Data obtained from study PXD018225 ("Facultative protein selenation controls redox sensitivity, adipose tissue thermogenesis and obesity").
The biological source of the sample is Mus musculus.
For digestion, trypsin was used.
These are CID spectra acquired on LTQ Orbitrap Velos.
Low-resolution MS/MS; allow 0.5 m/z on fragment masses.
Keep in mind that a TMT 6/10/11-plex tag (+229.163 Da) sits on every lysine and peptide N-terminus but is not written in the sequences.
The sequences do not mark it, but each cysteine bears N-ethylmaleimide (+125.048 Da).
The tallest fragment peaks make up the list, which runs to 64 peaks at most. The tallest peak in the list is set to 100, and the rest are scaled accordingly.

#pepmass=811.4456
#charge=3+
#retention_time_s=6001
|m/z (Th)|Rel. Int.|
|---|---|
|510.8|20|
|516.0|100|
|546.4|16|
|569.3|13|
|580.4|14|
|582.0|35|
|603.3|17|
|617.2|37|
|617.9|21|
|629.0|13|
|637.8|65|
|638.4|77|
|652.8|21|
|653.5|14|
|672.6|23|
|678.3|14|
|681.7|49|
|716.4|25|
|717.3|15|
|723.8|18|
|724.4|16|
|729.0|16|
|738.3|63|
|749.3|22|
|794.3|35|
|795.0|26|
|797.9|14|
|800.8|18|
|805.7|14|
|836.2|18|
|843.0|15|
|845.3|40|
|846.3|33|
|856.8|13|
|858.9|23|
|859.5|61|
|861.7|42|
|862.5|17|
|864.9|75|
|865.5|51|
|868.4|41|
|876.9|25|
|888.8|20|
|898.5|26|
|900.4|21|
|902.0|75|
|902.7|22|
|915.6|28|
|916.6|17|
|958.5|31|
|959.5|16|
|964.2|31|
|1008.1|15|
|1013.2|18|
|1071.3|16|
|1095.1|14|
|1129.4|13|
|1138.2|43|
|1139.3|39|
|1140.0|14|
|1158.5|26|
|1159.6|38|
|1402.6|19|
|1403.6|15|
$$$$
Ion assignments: 603.3 y(4); 716.4 y(5); 845.3 y(6); 958.5 y(7); 1158.5 y(9); 1402.6 y(11); 516.0 b(6)^2; 1159.6 b(7); 580.4 b(7)^2; 681.7 b(9)^2; 738.3 b(10)^2; 794.3 b(11)^2; 858.9 b(12)^2; 1129.4 b(16)^2; 898.5 b(5)-17; 729.0 b(10)-18^2; 637.8 b(8)^2 or y(10)^2; 915.6 b(13)^2 or b(5); 805.7 precursor-18^3; 717.3 y(5)+i; 959.5 y(7)+i; 1403.6 y(11)+i
Candidate: KGLGTDEDSLIEIICSR (prob. 99%)
Precursor error: +4.7 ppm | Backbone bonds with an ion: 9 of 16 | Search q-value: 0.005 | Protein's organism: Mus musculus | Order not fixed by the main ion series: K1-D6, I14-S16